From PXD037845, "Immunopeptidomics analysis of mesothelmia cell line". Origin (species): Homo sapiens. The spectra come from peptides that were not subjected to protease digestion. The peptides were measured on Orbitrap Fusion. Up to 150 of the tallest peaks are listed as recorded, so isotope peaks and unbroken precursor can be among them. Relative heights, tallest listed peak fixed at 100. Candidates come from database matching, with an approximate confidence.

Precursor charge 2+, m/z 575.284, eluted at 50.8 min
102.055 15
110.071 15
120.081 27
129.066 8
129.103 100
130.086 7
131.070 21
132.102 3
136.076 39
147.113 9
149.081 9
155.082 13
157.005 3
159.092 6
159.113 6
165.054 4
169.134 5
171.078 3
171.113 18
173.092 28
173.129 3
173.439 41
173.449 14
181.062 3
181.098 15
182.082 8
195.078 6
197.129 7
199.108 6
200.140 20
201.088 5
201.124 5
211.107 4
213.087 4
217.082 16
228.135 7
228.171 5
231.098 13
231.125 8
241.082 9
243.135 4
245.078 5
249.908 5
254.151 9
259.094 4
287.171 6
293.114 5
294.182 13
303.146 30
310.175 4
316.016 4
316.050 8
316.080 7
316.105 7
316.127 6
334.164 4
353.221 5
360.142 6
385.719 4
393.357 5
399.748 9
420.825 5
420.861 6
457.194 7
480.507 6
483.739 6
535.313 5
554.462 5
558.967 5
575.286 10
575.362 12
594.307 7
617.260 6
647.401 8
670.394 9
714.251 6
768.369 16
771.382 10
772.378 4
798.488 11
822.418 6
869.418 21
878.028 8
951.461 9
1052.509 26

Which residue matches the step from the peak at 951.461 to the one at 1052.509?
A gap of 101.048 fits threonine (T), residue mass 101.048.

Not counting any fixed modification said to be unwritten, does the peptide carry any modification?
No, there is none to report.

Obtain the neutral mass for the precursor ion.
The m/z less the proton mass (1.00728), all multiplied by 2, is 1148.553 Da.

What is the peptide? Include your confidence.
PTEEVYKHF
Certainty: very high, 99%
Not ruled out: none close

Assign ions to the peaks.
303.146 [y2]; 594.307 [y4]; 822.418 [y6]; 951.461 [y7]; 1052.509 [y8]; 199.108 [b2]; 457.194 [b4]; 181.098 [b2-H2O]; 483.739 [b8-H2O++]; 171.113 [a2]; 575.286 [p++]; 360.142 [internal TEE]; 102.055 [Imm-E]; 110.071 [Imm-H]; 120.081 [Imm-F]; 136.076 [Imm-Y]